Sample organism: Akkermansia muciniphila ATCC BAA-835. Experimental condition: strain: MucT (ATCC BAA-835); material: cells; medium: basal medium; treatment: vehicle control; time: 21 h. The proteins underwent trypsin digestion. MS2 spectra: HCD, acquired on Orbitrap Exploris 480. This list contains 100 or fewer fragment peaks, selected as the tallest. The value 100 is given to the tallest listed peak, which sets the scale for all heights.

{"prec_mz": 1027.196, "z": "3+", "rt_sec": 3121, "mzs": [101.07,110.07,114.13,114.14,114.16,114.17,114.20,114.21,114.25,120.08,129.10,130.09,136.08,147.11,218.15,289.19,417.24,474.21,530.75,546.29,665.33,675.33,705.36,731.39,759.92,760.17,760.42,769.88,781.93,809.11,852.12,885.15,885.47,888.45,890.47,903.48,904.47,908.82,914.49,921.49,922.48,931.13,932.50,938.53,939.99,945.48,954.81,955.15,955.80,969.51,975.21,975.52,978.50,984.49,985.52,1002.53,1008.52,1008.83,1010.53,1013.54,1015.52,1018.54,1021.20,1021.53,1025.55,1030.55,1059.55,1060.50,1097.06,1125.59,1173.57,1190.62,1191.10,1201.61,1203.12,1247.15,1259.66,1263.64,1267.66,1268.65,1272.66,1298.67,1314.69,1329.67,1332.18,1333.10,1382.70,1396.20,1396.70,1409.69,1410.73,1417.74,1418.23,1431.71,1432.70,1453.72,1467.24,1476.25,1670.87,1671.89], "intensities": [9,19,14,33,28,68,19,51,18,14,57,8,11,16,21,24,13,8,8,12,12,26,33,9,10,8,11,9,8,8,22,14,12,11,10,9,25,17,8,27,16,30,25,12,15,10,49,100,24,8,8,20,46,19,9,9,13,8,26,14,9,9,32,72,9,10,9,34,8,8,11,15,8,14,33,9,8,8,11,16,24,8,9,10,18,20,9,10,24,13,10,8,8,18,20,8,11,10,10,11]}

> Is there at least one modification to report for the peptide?
No, none to report.

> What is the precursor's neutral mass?
Subtract 1.00728 from the m/z and multiply the result by 3: 3078.566 Da.

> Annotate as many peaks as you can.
{"1021.53": "p-NH3+++", "129.10": "y1-H2O", "1060.50": "b10", "1203.12": "b23++", "705.36": "y13++", "1021.20": "p-H2O+++", "921.49": "y26+++", "1010.53": "y19++", "675.33": "y6", "904.47": "b17++", "1272.66": "b12", "289.19": "y3", "1396.70": "b26++ isotope", "218.15": "y2", "975.52": "b19++", "110.07": "imm H", "1431.71": "b27++", "1332.18": "b25++", "147.11": "y1", "939.99": "b18++", "1190.62": "y23++", "1201.61": "y11", "417.24": "y4", "1409.69": "y13", "546.29": "y5", "665.33": "b13++", "1671.89": "b16 isotope", "1467.24": "b28++", "888.45": "b8", "1267.66": "b24++", "1173.57": "b11", "1670.87": "b16", "1396.20": "b26++", "1329.67": "b13", "945.48": "y18-NH3++", "769.88": "y14++", "1059.55": "y9", "101.07": "imm Q", "1247.15": "y24++", "530.75": "b10++", "130.09": "y1-NH3", "474.21": "b4"}

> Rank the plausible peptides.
{"MADRILGMGDIVGLVEHAAARIDEEQAAK": "99%"}